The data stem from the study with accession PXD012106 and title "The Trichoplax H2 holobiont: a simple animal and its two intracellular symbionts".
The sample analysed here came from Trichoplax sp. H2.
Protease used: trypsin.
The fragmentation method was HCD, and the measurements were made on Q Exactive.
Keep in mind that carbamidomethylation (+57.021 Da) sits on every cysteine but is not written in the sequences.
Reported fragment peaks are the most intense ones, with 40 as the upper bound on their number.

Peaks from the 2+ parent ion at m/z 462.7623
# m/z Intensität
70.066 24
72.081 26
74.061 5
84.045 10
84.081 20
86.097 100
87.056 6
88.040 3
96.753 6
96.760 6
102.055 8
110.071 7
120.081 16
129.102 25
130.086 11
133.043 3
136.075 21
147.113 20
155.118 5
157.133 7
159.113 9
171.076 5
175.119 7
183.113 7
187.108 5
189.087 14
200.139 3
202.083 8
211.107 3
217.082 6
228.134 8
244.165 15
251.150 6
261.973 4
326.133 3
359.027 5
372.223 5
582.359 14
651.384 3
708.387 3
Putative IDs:
1. LNDPIGAPK (firm)
Modifications: none
Theoretical neutral mass: 923.5076 Da
Error: +2.6 ppm
Matched intensity: 57%
Neutral mass: 923.510 Da
Order not shown by the fragments: L1-N2, P4-I5, G6-A7
Peak labels:
147.11 → y1
244.17 → y2
372.22 → y4
582.36 → y6
228.13 → b2
129.10 → y1-H2O
130.09 → y1-NH3
211.11 → b2-NH3
326.13 → b3-NH3
200.14 → a2
70.07 → Imm-P
84.08 → Imm-K-NH3
86.10 → Imm-L/I
87.06 → Imm-N
88.04 → Imm-D